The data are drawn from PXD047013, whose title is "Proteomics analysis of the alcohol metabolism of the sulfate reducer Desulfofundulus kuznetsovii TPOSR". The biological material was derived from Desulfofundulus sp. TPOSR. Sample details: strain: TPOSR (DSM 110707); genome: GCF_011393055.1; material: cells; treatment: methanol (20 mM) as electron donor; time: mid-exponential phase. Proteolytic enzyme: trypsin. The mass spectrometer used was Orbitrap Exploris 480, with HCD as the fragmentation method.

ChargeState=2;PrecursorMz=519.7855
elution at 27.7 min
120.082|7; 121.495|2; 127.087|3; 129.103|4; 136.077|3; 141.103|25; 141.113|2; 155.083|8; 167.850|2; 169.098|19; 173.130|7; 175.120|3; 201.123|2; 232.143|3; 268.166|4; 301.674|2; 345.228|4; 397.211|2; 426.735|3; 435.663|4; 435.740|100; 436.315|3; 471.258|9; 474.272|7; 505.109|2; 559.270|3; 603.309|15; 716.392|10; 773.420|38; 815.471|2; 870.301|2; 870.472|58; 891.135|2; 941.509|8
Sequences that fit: {"PAPGLEELGR": 0.99}
Mods: none; Elemental formula: C45H75N13O15; Error: +5.7 ppm; Bonds covered: 9 of 9; Cleavage: one end was not made by the enzyme
Peak labels: PG-CO internal = 127.087; a2 = 141.103; PG internal = 155.083; b2 = 169.098; y1 = 175.120; y2 = 232.143; PGL internal = 268.166; y3 = 345.228; PGLE internal = 397.211; y8-H2O++ = 426.735; y8++ = 435.740; y9++ = 471.258; y4 = 474.272; y5 = 603.309; y6 = 716.392; y7 = 773.420; y8 = 870.472; y9 = 941.509